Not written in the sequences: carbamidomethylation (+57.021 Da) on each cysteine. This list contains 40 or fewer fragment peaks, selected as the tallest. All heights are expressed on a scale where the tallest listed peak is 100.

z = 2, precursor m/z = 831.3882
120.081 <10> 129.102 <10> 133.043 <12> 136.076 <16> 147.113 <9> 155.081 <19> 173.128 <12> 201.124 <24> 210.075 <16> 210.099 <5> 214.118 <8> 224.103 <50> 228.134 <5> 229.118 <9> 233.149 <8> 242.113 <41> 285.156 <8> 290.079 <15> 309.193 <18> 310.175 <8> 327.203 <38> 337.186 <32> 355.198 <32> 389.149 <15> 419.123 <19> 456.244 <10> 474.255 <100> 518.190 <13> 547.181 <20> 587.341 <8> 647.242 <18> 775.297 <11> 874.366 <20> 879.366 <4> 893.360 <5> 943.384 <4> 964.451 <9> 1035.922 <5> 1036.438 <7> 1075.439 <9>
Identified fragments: immonium C(cam) (133.043), a2 (201.124), int(PGS-H2O) (224.103), b2 (229.118), y2 (233.149), int(PGS) (242.113), int(SLPG) (355.198), b3 (389.149), int(CEE) (419.123), y5-H2O (456.244), y5 (474.255), b4 (518.190), int(CEEQ) (547.181), y6 (587.341), b5 (647.242), b6 (775.297), b7 (874.366), b9 (1075.439)
Top candidate: DICEEQVNSLPGSIT, 99%
PTMs: only the fixed ones; Explained intensity: 61%; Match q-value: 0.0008; Protein: Complement C3 (C3, P01024); Location: 1156-1170; Organism: Homo sapiens; Precursor neutral mass: 1660.762 Da; Peptide ends: one end was not made by the enzyme

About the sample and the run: This sample is of Homo sapiens origin. Experimental condition: material: aortic valve leaflet; extract: 4 M guanidine hydrochloride extract (core matrisome), deglycosylated. The proteins underwent trypsin digestion. The fragmentation method was HCD, and the measurements were made on Q Exactive HF.